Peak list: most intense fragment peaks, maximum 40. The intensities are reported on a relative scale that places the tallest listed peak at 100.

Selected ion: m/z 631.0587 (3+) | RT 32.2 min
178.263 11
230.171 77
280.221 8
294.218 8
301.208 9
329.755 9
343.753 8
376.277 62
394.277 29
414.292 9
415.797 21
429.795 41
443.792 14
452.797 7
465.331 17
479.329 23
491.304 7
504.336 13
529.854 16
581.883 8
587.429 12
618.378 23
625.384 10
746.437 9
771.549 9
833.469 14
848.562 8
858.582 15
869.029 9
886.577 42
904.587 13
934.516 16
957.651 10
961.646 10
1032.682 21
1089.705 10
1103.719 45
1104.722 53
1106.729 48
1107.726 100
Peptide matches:
1. [TMT6plex]-K[TMT6plex]VTAVTSQNQK[TMT6plex] - 99%
PTMs: a TMT 6/10/11-plex tag on the N-terminus, a TMT 6/10/11-plex tag on K1 and a TMT 6/10/11-plex tag on K11 | Matched intensity: 44% | Cleavages seen: 10 of 10 | Order not fixed by the main ion series: none
Assigned peaks:
178.263 11 none
230.171 77 intact tag
280.221 8 none
294.218 8 b1++
301.208 9 none
329.755 9 none
343.753 8 b2++
376.277 62 y1+
394.277 29 b3++
414.292 9 none
415.797 21 none
429.795 41 b4++
443.792 14 none
452.797 7 none
465.331 17 none
479.329 23 b5++
491.304 7 none
504.336 13 y2+
529.854 16 b6++
581.883 8 none
587.429 12 b1+
618.378 23 y3+
625.384 10 parent-NH3+++
746.437 9 y4+
771.549 9 none
833.469 14 y5+
848.562 8 none
858.582 15 b4+
869.029 9 none
886.577 42 none
904.587 13 none
934.516 16 y6+
957.651 10 b5+
961.646 10 none
1032.682 21 none
1089.705 10 none
1103.719 45 none
1104.722 53 none
1106.729 48 none
1107.726 100 none

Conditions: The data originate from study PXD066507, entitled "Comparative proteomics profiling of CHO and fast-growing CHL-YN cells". Taxon: Cricetulus griseus. The study compares the proteomes of antibody-producing Chinese hamster lung (CHL-YN) cells, antibody-producing CHO-K1 cells and Chinese hamster lung tissue. The aim is to find which features of the fast-growing CHL-YN host come from the tissue and which are unique to the cell line. Biological triplicates of each group were TMT10plex-labelled, pooled and fractionated into 24 fractions, so each run holds all groups. Sample details: tmt channels: CHO-K1-IgG cells, CHL-YN-IgG cells, lung tissue (triplicates); fraction: 24. Digestion of the proteins employed trypsin. Peptides were fragmented with HCD and the spectra were recorded on Orbitrap Fusion Lumos.